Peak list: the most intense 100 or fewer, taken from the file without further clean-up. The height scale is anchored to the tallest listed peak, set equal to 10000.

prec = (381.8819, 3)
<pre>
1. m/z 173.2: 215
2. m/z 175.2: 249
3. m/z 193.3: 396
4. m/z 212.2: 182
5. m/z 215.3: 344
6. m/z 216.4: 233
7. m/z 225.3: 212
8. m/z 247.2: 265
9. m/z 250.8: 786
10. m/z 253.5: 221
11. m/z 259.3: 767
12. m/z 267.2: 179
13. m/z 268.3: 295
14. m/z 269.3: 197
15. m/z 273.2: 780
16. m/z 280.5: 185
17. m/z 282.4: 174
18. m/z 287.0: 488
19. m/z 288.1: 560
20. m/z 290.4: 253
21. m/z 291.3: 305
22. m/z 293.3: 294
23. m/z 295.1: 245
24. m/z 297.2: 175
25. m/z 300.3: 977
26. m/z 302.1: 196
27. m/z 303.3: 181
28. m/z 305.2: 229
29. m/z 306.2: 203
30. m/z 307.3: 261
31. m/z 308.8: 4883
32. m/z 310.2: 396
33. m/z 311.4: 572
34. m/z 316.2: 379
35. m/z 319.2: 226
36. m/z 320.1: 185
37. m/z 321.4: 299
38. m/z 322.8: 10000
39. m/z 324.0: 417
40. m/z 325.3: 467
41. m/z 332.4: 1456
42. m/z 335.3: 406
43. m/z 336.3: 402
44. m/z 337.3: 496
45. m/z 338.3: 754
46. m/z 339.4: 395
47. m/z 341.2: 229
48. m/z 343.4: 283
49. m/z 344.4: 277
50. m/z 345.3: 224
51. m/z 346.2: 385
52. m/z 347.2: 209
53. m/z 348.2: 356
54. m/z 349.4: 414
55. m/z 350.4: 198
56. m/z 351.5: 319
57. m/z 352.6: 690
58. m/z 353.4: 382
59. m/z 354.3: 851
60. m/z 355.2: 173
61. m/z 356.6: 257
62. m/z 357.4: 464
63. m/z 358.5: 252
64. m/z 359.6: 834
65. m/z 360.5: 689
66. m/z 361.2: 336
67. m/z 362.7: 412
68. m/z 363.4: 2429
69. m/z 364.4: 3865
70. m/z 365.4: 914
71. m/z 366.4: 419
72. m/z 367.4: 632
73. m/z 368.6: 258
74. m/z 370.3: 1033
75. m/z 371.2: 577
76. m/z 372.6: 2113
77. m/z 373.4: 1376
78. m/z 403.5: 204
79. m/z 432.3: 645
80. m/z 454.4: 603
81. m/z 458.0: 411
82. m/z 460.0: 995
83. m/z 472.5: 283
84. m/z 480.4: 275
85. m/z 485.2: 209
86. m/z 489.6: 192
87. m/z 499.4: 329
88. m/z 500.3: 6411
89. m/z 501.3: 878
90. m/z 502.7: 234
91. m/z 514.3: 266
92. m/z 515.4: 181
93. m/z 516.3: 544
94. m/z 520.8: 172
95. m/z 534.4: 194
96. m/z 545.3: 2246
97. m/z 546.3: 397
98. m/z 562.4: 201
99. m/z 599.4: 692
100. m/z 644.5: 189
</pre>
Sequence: R[Methyl]GGM[Oxidation]IVDPLR (90%)
Modified residues: methylation on R1 and oxidation on M4
Calculated mass: 1142.6230 Da
Explained intensity: 32%
Bonds covered: 4 of 9
From protein: Proteasome inhibitor PI31 subunit (PSMF1, Q92530)
Position in protein: 205-214
Organism: Homo sapiens
Neutral mass: 1142.624 Da
Order taken from the database: R1-M4, D7-L9
Matched peaks:
175.2	y1
300.3	y5²⁺
322.8	b6²⁺
432.3	b4
500.3	y4
501.3	y4 13C
545.3	b5
546.3	b5 13C
599.4	y5

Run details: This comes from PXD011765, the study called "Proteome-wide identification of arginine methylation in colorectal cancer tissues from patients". Species: Homo sapiens. Conditions of this sample: material: colon tumour tissue, pooled from 10 patients; clinical group: colorectal cancer stage II and III. Cleaved with trypsin. The spectra come from LTQ Orbitrap Velos, and fragmentation was by CID. Fragment m/z values are accurate only to about 0.5.